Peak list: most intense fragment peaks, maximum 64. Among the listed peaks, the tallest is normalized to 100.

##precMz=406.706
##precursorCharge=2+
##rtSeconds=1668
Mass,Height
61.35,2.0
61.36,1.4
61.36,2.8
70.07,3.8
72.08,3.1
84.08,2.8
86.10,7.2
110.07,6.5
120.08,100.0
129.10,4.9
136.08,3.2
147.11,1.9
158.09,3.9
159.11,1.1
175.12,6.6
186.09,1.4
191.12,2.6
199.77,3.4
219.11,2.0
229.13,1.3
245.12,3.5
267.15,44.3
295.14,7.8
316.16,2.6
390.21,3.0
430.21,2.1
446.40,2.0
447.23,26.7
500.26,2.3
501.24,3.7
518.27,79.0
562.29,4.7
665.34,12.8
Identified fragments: 175.12: y1; 390.21: y4; 447.23: y5; 518.27: y6; 665.34: y7; 295.14: b2; 158.09: y1-NH3; 245.12: y2-NH3; 316.16: y3-NH3; 430.21: y5-NH3; 500.26: y6-H2O; 501.24: y6-NH3; 267.15: a2; 186.09: int. AGG; 191.12: int. FA-CO; 219.11: int. FA; 120.08: immonium F
Best hit: FFAGGASR (prob. 0.99)
Modifications: none | Elemental formula: C37H53N11O10 | Monoisotopic mass: 811.3977 Da

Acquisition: The sample comes from Schistosoma mansoni. Experimental condition: material: esophageal fragment; time: adult, 45 days after mouse infection. The peptides come from proteins digested with trypsin.